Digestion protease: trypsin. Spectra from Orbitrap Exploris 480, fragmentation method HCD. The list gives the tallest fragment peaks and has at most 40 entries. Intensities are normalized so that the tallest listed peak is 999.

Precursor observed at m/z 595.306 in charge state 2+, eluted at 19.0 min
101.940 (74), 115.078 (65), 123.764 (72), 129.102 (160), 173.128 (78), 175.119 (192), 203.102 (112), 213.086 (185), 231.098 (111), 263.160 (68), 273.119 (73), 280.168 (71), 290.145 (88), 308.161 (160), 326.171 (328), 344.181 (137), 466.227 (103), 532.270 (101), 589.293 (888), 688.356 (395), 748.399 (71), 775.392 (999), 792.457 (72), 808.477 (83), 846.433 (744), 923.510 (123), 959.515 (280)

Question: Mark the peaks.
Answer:
- 175.119: y(1)
- 203.102: a(2)
- 213.086: b(2)-H2O
- 231.098: b(2)
- 273.119: y(2)-NH3
- 290.145: y(2)
- 326.171: b(3)-H2O
- 344.181: b(3)
- 532.270: y(4)
- 589.293: y(5)
- 688.356: y(6)
- 775.392: y(7)
- 846.433: y(8)
- 959.515: y(9)

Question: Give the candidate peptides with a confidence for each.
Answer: ETLASVGLEDR (prob. 99%)

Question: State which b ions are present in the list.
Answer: b2 and b3.

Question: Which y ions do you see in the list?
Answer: y1, y2, y4, y5, y6, y7, y8 and y9.

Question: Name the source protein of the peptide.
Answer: ABC transporter ATP-binding protein (CPZ25_002220, A0A4V1GLL2), residues 122 to 132.